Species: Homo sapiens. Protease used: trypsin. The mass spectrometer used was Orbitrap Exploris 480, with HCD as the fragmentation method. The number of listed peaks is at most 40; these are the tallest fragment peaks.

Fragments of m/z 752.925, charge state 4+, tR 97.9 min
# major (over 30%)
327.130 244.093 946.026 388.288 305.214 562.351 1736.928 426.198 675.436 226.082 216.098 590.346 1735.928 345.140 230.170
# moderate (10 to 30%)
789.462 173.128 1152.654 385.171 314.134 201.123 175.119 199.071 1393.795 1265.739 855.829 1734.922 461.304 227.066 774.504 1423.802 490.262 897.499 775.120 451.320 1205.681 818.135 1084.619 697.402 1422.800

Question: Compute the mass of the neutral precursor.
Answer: 3007.671 Da, which is the difference m/z − 1.00728 multiplied by 4.

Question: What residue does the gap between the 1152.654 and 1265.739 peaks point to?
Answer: Subtraction gives 113.085, which matches the residue mass of leucine or isoleucine (L/I) (113.084).

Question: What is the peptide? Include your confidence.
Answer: NETVIEK(+304.21)PTDALQITK(+304.21)EEVSR, probability 99%

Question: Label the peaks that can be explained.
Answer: y1 (175.119), y4 (490.262), y7 (1152.654), y8 (1265.739), y9 (1393.795), y9^2+ (697.402), y11^2+ (789.462), y13^2+ (897.499), y14^2+ (946.026), y15^3+ (775.120), y16^3+ (818.135), y17^3+ (855.829), b2 (244.093), b3 (345.140), b2-H2O (226.082), b2-NH3 (227.066), b3-H2O (327.130), b4-H2O (426.198), a2 (216.098), internal-TV-CO (173.128), internal-TV (201.123), internal-PTD (314.134), internal-PTDA (385.171), internal-EK(+304.21) (562.351), internal-IEK(+304.21) (675.436), internal-VIEK(+304.21) (774.504), tag ion (305.214)